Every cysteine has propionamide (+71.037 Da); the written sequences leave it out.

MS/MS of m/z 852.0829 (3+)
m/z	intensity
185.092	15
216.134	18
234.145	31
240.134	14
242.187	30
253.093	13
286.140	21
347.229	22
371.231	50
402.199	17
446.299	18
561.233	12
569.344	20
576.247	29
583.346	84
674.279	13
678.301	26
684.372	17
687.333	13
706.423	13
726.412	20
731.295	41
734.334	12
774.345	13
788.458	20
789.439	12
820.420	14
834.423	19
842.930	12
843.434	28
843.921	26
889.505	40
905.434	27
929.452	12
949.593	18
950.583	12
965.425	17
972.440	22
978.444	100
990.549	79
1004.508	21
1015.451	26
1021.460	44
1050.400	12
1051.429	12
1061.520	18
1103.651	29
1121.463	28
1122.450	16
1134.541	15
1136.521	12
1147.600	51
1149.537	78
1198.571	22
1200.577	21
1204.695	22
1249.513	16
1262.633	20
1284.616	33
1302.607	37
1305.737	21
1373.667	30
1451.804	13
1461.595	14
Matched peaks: b2 (216.13), y2 (234.15), y3 (347.23), b4 (402.20), y4 (446.30), b10 2+ (561.23), b5 (576.25), int(PTM(ox)EAQ) (674.28), b7 (774.35), y7 (788.46), y8 (889.51), y9 (990.55), y10 (1103.65), b10 (1121.46), y20 2+ (1134.54), y11 (1204.70), b11 (1249.51), y12 (1305.74)
Putative peptide: SKADCPTM(ox)EAQTTLTTNDIVISK (almost certain, 99%)
Formula: C105H180N28O41S2 | Precursor mass error: -1.3 ppm | Share of listed intensity explained: 27% | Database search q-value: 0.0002 | Taxon: Homo sapiens | Measured neutral mass: 2553.227 Da | Order not shown by the fragments: S1-K2, P6-T7, M8-A10, N17-I19, S22-K23

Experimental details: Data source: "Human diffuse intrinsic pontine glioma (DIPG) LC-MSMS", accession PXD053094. Origin (species): Homo sapiens. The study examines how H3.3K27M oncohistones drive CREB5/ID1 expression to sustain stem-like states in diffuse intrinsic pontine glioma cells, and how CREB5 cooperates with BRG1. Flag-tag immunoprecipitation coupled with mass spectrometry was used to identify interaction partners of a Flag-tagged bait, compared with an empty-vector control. Conditions of this sample: material: anti-Flag immunoprecipitate from whole-cell lysate; extract: Flag affinity pull-down, SDS-PAGE gel bands. Digested with trypsin. Fragment spectra were generated by HCD and measured on Q Exactive HF.